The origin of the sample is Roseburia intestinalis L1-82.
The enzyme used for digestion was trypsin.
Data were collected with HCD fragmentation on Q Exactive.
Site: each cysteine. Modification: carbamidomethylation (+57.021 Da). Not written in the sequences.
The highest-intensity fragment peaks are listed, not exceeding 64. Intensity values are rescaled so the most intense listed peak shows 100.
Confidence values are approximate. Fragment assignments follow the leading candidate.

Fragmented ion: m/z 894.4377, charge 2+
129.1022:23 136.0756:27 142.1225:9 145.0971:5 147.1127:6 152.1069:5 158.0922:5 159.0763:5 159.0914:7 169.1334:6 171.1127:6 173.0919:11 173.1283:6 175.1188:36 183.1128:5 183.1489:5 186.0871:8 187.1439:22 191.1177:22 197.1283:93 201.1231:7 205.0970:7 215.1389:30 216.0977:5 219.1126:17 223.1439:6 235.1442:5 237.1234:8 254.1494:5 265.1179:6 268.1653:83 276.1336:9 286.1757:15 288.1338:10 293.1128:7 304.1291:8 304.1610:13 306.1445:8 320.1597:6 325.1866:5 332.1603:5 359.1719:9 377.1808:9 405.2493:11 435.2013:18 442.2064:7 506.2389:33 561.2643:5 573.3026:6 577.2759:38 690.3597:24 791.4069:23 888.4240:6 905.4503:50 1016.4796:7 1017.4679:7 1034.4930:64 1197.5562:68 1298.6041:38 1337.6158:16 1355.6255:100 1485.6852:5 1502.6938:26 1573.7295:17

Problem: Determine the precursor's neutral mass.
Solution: With 1.00728 as the proton mass, (m/z − 1.00728) × 2 = 1786.861 Da.

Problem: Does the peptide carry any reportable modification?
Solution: None.

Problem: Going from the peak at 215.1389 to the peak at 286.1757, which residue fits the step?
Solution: Between the peaks lies a gap of 71.0368, matching alanine (A), for which the residue mass is 71.0371.

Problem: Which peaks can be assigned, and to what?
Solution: [(175.1188, "y1"), (304.1610, "y2"), (435.2013, "y3"), (506.2389, "y4"), (577.2759, "y5"), (690.3597, "y6"), (791.4069, "y7"), (905.4503, "y8"), (1034.4930, "y9"), (1197.5562, "y10"), (1298.6041, "y11"), (1355.6255, "y12"), (1502.6938, "y13"), (1573.7295, "y14"), (215.1389, "b2"), (286.1757, "b3"), (158.0922, "y1-NH3"), (888.4240, "y8-NH3"), (1016.4796, "y9-H2O"), (1017.4679, "y9-NH3"), (1337.6158, "y12-H2O"), (197.1283, "b2-H2O"), (268.1653, "b3-H2O"), (573.3026, "b6-H2O"), (187.1439, "a2"), (145.0971, "int. TA-CO"), (159.0763, "int. GT"), (173.0919, "int. TA"), (191.1177, "int. AF-CO"), (205.0970, "int. FG"), (216.0977, "int. NT"), (219.1126, "int. AF"), (237.1234, "int. TY-CO"), (265.1179, "int. TY"), (276.1336, "int. AFG"), (288.1338, "int. FGT-H2O"), (293.1128, "int. YE"), (306.1445, "int. FGT"), (320.1597, "int. TAF"), (377.1808, "int. TAFG"), (136.0756, "immonium Y")]

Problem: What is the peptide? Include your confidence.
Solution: LTAFGTYENTLAAMER
P(correct): 99%